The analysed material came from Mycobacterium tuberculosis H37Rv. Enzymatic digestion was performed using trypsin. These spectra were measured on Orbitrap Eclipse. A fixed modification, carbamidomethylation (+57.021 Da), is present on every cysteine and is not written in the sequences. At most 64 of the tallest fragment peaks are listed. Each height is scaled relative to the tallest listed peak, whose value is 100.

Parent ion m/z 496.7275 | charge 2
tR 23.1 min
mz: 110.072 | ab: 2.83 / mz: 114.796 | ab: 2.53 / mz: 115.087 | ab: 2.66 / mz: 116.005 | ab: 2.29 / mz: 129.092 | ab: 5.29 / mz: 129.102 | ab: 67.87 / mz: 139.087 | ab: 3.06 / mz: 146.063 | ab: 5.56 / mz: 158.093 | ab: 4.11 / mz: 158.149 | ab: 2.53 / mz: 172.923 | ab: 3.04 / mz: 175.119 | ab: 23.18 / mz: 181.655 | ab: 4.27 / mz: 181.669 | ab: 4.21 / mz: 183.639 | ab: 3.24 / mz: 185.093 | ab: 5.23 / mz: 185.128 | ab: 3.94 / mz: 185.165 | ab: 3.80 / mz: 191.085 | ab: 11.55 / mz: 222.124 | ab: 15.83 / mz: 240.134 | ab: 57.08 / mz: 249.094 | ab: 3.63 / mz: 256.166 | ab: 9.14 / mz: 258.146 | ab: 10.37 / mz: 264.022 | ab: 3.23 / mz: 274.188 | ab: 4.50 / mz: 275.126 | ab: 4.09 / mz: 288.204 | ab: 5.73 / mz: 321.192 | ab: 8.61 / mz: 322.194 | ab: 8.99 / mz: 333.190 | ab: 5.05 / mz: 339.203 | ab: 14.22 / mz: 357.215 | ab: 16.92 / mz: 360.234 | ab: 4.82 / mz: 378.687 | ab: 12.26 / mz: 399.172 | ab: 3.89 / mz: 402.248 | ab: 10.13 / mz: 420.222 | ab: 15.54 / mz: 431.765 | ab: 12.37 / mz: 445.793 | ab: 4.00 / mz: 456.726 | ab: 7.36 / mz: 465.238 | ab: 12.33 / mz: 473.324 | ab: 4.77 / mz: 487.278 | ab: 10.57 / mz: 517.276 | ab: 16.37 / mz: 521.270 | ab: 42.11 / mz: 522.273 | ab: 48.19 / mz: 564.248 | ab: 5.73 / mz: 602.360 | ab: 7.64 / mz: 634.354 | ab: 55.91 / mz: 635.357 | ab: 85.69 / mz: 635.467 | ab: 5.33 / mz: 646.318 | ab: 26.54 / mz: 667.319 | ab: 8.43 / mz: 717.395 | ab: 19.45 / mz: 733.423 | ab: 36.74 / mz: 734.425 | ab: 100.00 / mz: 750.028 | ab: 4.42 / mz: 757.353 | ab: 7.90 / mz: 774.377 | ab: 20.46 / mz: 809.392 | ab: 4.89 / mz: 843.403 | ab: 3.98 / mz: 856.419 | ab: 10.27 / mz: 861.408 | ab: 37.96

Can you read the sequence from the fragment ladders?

For the precursor at m/z 496.7275 in charge state 2+, the neutral mass is 991.440 Da.

y-ion ladder, read starting at the C-terminus, from H2O plus a proton (19.018):
y1 175.119: +156.101 = R
y2 274.188: +99.069 = V
y3 402.248: +128.060 = Q
y4 517.276: +115.028 = D
y5 646.318: +129.042 = E
y6 774.377: +128.059 = Q
y7 861.408: +87.031 = S
Remaining mass between the last y ion and MH+: 131.04 = M

Peptide match MSQEDQVR; calc. mass 991.439 Da.

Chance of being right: 99%
Identified fragments:
y1 175.12
y2 274.19
y3 402.25
y4 517.28
y5 646.32
y6 774.38
y7 861.41
y1-NH3 158.09
y6-NH3 757.35
y6-H2O²⁺ 378.69
y7-H2O 843.40
a2 191.09